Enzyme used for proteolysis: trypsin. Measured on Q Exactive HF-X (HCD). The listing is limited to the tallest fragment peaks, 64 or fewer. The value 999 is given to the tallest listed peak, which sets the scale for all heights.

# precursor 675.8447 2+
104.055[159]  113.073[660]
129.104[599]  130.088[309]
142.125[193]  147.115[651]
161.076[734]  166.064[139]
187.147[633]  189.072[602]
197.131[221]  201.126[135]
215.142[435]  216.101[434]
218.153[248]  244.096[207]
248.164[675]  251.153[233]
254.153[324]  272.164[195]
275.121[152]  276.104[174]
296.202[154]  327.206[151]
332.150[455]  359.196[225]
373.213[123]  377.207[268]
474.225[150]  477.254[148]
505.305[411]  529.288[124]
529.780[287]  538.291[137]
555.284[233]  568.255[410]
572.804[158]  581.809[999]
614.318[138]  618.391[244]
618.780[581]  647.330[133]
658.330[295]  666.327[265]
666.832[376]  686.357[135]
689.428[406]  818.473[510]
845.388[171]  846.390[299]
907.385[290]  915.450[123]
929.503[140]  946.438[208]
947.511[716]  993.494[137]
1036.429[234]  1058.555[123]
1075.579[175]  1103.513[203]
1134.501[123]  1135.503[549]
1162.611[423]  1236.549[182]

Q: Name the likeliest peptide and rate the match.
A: {"GMSQEEALKETK": 0.99}

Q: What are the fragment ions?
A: 104.055 -> M immonium, 129.104 -> y1-H2O, 130.088 -> y1-NH3, 147.115 -> y1, 161.076 -> a2, 189.072 -> b2, 216.101 -> int. SQ, 248.164 -> y2, 276.104 -> b3, 359.196 -> y3-H2O, 377.207 -> y3, 505.305 -> y4, 529.288 -> y9-H2O^2, 529.780 -> y9-NH3^2, 538.291 -> y9^2, 572.804 -> y10-H2O^2, 581.809 -> y10^2, 618.391 -> y5, 647.330 -> y11^2, 666.832 -> parent-H2O^2, 689.428 -> y6, 818.473 -> y7, 929.503 -> y8-H2O, 947.511 -> y8, 1058.555 -> y9-NH3, 1075.579 -> y9, 1103.513 -> b10, 1162.611 -> y10
Probably mixed in: ITGMTC[Carbamidomethyl]AHC[Carbamidomethyl]VAK, charge 2, m/z 674.82; its peaks: 215.142 -> b2, 218.153 -> y2, 272.164 -> b3, 477.254 -> y4, 614.318 -> y5, 845.388 -> y7, 946.438 -> y8, 1134.501 -> y10